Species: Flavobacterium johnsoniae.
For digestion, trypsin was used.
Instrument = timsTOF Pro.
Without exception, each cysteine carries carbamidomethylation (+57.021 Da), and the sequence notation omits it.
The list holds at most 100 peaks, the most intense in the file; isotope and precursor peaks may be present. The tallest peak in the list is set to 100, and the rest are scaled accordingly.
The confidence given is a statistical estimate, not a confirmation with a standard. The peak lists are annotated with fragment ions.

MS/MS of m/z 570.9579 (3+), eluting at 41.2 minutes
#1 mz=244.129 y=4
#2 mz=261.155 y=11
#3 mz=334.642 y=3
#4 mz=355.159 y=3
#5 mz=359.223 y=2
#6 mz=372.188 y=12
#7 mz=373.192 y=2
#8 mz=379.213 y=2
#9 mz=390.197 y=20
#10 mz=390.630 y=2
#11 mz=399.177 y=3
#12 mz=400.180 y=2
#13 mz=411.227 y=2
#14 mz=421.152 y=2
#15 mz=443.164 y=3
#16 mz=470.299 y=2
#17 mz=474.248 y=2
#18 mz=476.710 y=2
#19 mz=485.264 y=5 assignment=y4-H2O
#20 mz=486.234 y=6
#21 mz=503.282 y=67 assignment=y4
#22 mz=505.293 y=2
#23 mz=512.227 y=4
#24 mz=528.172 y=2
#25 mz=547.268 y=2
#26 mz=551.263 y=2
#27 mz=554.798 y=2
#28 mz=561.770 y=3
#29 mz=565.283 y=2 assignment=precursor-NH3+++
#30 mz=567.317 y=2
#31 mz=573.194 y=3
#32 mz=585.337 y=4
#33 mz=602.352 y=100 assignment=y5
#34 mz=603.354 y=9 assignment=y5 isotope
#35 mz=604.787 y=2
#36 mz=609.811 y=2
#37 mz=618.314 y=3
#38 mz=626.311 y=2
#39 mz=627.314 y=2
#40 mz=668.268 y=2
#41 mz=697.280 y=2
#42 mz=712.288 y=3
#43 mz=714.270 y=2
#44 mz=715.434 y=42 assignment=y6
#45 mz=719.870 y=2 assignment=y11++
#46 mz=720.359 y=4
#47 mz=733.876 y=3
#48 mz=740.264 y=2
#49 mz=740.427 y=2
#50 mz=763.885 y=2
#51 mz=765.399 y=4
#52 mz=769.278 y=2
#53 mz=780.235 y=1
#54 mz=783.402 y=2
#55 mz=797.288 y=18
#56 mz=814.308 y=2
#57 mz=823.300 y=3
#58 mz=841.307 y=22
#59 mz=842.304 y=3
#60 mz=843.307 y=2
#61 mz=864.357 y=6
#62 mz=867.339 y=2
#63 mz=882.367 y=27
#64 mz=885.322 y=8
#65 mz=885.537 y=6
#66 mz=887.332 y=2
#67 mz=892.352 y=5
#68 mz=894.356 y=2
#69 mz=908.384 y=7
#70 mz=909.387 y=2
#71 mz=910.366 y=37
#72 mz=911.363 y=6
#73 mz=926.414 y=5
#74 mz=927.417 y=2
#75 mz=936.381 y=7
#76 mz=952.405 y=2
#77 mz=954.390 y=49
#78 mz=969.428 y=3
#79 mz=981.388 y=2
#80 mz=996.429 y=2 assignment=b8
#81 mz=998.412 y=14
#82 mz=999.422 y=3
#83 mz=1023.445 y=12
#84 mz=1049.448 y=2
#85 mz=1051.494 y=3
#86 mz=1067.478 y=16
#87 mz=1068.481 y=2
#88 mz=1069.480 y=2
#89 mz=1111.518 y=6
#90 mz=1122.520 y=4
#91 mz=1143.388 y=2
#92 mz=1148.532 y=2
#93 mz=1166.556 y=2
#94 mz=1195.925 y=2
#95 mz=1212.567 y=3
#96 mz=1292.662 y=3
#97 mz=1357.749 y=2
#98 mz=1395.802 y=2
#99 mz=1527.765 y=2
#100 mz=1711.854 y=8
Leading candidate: ANSYWM[Oxidation]NIIVDQLK
P(correct): 90%
Mods: oxidation on M6 | Share of listed intensity explained: 33% | Bond coverage: 4 of 13 | Protein: MEROPS peptidase family M16 (Fjoh_3941, A5FCX5) | Protein's organism: Flavobacterium johnsoniae